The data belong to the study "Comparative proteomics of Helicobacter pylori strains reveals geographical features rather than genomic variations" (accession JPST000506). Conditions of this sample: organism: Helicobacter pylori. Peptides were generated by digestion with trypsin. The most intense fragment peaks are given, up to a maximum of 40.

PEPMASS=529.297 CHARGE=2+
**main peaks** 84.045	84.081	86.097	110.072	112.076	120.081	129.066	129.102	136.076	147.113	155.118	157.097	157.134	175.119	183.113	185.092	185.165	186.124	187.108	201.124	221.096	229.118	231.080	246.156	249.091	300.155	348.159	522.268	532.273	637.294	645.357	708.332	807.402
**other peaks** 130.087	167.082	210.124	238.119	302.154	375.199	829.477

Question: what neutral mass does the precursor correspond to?
1056.579 Da = 2 × (m/z − 1.00728).

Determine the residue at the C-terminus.
That is lysine (K).

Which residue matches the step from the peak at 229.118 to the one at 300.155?
Delta = 71.037; match: alanine (A) (residue mass 71.037).

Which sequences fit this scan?
IDALLEQQK
Estimated confidence: 99%
Alternative assignments: none

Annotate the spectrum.
84.045 immonium E-H2O | 84.081 immonium K-NH3 | 86.097 immonium L/I | 129.102 y1-H2O | 130.087 y1-NH3 | 147.113 y1 | 201.124 a2 | 229.118 b2 | 300.155 b3 | 532.273 y4 | 645.357 y5 | 829.477 y7
Probably mixed in: M(+15.99)TVADFEAR/2 at m/z 528.25, with 175.119 y1 | 246.156 y2 | 249.091 b2 | 348.159 b3 | 375.199 y3 | 522.268 y4 | 637.294 y5 | 708.332 y6 | 807.402 y7